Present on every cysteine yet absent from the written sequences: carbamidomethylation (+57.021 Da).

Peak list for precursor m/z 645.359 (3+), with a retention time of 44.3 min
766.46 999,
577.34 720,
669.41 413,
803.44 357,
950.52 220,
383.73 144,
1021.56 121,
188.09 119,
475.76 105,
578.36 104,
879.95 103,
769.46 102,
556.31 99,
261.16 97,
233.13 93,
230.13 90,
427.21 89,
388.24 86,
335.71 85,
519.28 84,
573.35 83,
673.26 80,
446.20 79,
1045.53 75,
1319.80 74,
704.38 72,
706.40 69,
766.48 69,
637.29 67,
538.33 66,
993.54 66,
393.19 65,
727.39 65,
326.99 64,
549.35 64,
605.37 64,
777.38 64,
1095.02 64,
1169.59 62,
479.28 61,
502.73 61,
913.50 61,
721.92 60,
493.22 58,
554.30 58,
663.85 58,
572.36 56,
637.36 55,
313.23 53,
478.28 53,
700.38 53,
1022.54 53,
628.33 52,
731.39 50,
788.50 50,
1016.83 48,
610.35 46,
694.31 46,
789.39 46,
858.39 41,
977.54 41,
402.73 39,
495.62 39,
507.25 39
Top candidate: HQIVVPEFAFPPGGLGIR
Confidence in the match: fairly high
Formula: C92H140N24O22; Share of listed intensity explained: 48%; Cleavages seen: 8 of 17; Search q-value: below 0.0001; Protein's organism: Caulobacter vibrioides; Observed mass: 1933.055 Da; Order not fixed by the main ion series: H1-V4, P6-E7, G13-R18
Peak labels: [(383.73, "y(8)++"), (475.76, "b(8)++"), (478.28, "b(4)"), (549.35, "a(5)"), (572.36, "y(6)"), (577.34, "b(5)"), (669.41, "y(7)"), (766.46, "y(8)"), (803.44, "b(7)"), (950.52, "b(8)"), (1021.56, "b(9)")]

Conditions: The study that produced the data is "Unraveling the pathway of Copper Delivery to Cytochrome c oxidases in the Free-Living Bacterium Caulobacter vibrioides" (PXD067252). The sample was prepared from Caulobacter vibrioides NA1000. The sample: strain: NA1000; material: whole cells. Protein digestion was performed with trypsin. For these measurements the instrument was timsTOF Pro.